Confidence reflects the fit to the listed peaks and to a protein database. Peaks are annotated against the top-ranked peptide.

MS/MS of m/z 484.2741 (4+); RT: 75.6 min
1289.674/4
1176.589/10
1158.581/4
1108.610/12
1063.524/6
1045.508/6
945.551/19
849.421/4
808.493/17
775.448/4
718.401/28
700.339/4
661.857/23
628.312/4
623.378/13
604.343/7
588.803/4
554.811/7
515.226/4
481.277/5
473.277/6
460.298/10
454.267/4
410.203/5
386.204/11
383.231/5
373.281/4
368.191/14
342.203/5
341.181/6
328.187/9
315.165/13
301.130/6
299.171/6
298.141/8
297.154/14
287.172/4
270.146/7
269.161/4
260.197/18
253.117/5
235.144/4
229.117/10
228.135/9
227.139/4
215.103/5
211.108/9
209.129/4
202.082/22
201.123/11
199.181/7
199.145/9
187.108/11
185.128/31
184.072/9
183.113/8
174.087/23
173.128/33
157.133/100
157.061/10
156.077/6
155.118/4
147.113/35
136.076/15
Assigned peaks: 136.076 -> imm. Y | 147.113 -> y1 | 157.133 -> a2 | 173.128 -> internal-SI-CO | 174.087 -> internal-NS-CO | 183.113 -> internal-SI-H2O | 184.072 -> internal-NS-H2O | 185.128 -> b2 | 187.108 -> internal-DV-CO | 201.123 -> internal-SI | 202.082 -> internal-NS | 215.103 -> internal-DV | 228.135 -> internal-LN | 229.117 -> internal-ID | 260.197 -> y2 | 297.154 -> internal-LNS-H2O | 299.171 -> b3 | 301.130 -> internal-YH | 315.165 -> internal-LNS | 328.187 -> internal-IDV | 342.203 -> internal-IID | 368.191 -> b4-H2O | 373.281 -> y3 | 386.204 -> b4 | 473.277 -> y7^2+ | 481.277 -> b5-H2O | 515.226 -> internal-DVYH | 554.811 -> y8^2+ | 604.343 -> y9^2+ | 623.378 -> y5 | 661.857 -> y10^2+ | 718.401 -> y11^2+ | 808.493 -> y6 | 945.551 -> y7 | 1108.610 -> y8
Candidates:
1. ALNSIIDVYHK(+57.02)YSLIK [0.85]
Mods: carbamidomethylation on K11 | Molecular formula: C90H144N22O25 | Calculated monoisotopic mass: 1933.0673 Da | Precursor error: -0.0 ppm | Source protein: Protein S100-A8 (S100A8, P05109) | Species: Homo sapiens | Order taken from the database: A1-L2, Y12-S13

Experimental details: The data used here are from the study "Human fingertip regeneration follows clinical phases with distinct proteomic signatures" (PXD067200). The sample was sourced from Homo sapiens. The digesting enzyme was trypsin. Spectra from Q Exactive HF.